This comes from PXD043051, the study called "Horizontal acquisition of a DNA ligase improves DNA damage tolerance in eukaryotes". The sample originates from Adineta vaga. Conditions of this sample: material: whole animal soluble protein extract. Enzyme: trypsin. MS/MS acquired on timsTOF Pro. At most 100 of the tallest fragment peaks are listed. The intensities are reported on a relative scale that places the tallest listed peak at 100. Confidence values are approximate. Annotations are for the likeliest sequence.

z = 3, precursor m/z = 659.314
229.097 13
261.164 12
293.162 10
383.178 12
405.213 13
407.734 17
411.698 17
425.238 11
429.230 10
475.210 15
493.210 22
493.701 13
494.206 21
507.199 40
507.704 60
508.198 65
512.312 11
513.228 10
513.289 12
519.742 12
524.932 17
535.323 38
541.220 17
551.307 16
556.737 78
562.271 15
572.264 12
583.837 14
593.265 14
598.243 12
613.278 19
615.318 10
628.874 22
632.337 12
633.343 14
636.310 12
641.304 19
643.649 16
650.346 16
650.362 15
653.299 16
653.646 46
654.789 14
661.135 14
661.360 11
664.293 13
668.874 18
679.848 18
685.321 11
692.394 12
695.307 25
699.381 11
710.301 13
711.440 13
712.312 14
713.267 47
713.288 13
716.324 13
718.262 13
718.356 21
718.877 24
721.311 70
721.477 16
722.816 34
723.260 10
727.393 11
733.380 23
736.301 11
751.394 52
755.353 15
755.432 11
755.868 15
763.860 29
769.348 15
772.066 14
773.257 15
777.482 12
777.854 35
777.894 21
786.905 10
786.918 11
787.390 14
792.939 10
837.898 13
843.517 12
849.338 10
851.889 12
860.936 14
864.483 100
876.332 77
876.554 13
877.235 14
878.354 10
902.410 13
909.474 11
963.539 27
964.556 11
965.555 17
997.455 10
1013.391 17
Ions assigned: 535.323: y4; 650.346: y5 +D; 751.394: y6 +T; 864.483: y7 +L; 963.539: y8 +V; 632.337: y10²⁺ +YH; 718.356: y12²⁺ +GD; 524.932: y13³⁺ +H; 541.220: b4; 598.243: b5 +G; 713.267: b6 +D; 876.332: b7 +Y; 1013.391: b8 +H; 507.199: b8²⁺; 556.737: b9²⁺ +V; 613.278: b10²⁺ +L; 721.311: b12²⁺ +TD; 777.854: b13²⁺ +I; 405.213: y3-NH3; 733.380: y6-H2O; 777.894: y13-H2O²⁺; 654.789: b11-H2O²⁺; 712.312: b12-H2O²⁺; 229.097: a2; 513.228: a4; 653.646: precursor-NH3³⁺; 429.230: internal VLTD
Proposed sequence: C(pyrocam)IFHGDYHVLTDIFQK, leaning
Observed mass: 1974.920 Da